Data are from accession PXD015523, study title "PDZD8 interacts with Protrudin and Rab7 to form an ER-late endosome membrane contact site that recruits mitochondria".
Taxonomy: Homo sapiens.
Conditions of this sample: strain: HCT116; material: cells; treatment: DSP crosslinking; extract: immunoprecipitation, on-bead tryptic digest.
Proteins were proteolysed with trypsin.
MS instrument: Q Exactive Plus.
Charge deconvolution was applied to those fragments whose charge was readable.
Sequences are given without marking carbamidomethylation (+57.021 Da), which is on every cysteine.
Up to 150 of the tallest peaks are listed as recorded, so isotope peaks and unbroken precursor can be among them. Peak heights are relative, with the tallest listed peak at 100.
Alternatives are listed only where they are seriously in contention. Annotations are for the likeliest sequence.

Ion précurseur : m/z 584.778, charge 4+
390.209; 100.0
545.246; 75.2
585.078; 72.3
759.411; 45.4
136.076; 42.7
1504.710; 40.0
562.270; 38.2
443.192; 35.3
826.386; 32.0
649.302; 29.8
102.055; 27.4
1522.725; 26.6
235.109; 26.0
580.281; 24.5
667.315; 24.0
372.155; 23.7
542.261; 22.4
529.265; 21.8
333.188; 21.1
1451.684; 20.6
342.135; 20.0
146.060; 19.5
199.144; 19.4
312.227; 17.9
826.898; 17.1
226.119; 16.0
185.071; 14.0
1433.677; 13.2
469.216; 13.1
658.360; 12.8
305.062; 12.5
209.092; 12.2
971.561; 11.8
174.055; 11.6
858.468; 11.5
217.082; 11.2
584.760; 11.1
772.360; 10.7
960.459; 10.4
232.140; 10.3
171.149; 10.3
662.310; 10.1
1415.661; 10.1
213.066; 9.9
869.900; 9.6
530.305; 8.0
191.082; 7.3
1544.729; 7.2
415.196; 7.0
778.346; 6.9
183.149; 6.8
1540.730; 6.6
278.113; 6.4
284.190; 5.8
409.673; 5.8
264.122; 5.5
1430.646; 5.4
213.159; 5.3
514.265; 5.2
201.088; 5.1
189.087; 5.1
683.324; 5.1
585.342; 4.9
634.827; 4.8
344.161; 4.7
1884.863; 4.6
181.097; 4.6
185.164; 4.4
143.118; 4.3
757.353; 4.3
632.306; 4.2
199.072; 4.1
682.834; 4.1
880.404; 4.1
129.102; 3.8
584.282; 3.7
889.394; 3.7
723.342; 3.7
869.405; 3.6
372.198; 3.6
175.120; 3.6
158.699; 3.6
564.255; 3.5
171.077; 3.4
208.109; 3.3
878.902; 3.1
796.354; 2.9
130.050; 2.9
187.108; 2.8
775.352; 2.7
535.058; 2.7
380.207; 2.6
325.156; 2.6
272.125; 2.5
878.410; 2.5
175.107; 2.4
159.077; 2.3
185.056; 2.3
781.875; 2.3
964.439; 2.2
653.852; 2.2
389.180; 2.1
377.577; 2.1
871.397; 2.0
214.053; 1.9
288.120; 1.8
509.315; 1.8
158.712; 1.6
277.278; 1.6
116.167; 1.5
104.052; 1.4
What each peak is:
| m/z | ion |
|---|---|
| 390.21 | y4 |
| 136.08 | imm. Y |
| 562.27 | y5-H2O |
| 443.19 | b4-NH3 |
| 826.39 | b16-H2O++ |
| 649.30 | y6-H2O |
| 102.06 | imm. E |
| 1522.73 | b15-H2O |
| 580.28 | y5 |
| 667.32 | y6 |
| 372.16 | b3-NH3 |
| 542.26 | b5-NH3 |
| 333.19 | y3 |
| 1451.68 | b14-H2O |
| 226.12 | b2 |
| 209.09 | b2-NH3 |
| 217.08 | int(SE) |
| 772.36 | y15-H2O++ |
| 232.14 | y2 |
| 869.90 | b17-H2O++ |
| 1544.73 | y15-NH3 |
| 778.35 | y7-H2O |
| 1540.73 | b15 |
| 278.11 | int(SW[+3.9949]) |
| 1430.65 | y14-H2O |
| 201.09 | int(AE) |
| 189.09 | int(TS) |
| 683.32 | b13-NH3++ |
| 757.35 | b7-H2O |
| 632.31 | b12-H2O++ |
| 199.07 | int(SE-H2O) |
| 682.83 | b13-H2O++ |
| 880.40 | y17-H2O++ |
| 889.39 | y17++ |
| 372.20 | y4-H2O |
| 175.12 | y1 |
| 564.26 | y16+++ |
| 171.08 | int(TS-H2O) |
| 208.11 | b2-H2O |
| 878.90 | b17++ |
| 796.35 | y7 |
| 187.11 | int(VS) |
| 775.35 | b7 |
| 325.16 | y6-H2O++ |
| 159.08 | int(SA) |
| 389.18 | b3 |
| 288.12 | int(SAE) |
Candidates, best first:
- QPYAVSELAGHQTSAESW[+3.9949]GTGR	90%
Modifications: oxidation to kynurenine on W18
Molecular formula: C99H150N30O36
Intensity explained: 49%
Bond coverage: 12 of 21
Source protein: Large ribosomal subunit protein uL4 (RPL4, P36578)
Protein positions: 50-71
Organism: Homo sapiens
Order not shown by the fragments: Q1-P2, A4-V5, L8-A15